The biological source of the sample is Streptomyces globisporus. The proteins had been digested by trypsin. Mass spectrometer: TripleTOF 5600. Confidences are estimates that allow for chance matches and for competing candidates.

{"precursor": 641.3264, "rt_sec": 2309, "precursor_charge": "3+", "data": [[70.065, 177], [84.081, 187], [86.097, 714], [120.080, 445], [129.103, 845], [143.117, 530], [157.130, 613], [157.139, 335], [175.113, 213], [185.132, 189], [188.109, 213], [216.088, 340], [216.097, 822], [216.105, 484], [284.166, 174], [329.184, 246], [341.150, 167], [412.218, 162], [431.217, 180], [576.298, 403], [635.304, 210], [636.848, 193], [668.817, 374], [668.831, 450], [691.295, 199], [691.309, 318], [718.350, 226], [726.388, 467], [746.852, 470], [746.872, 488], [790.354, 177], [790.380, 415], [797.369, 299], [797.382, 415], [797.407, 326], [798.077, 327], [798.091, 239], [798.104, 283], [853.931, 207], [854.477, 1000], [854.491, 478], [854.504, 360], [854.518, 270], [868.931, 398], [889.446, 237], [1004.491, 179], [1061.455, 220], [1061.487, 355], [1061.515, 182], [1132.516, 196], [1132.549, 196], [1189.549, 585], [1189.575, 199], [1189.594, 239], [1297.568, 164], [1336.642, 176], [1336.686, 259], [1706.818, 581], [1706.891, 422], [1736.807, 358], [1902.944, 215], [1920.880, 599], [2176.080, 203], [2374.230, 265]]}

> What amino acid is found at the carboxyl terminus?
It is arginine (R).

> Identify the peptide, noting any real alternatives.
TNLTGVFGAGDVVDHTYR
How sure: 0.90
Other possibilities: none close

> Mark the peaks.
86.097 → immonium L/I
120.080 → immonium F
216.097 → b2
329.184 → b3
412.218 → b4-H2O
576.298 → y4
635.304 → precursor-H2O^3
668.817 → y12^2
691.309 → y5
718.350 → y13^2
746.872 → y14^2
790.380 → y6
797.382 → y15^2
853.931 → y16^2
889.446 → y7
1004.491 → y8
1061.515 → y9
1132.549 → b12
1189.549 → y11
1336.642 → y12
1706.818 → y16

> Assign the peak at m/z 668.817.
The ion observed at m/z 668.817 is y12^2. It represents the last 12 residues (FGAGDVVDHTYR), charge 2+.

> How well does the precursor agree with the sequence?
Theoretical m/z 641.3183; mass error +12.7 ppm.

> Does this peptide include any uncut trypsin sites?
No missed cleavages.

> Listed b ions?
b2, b3 and b12.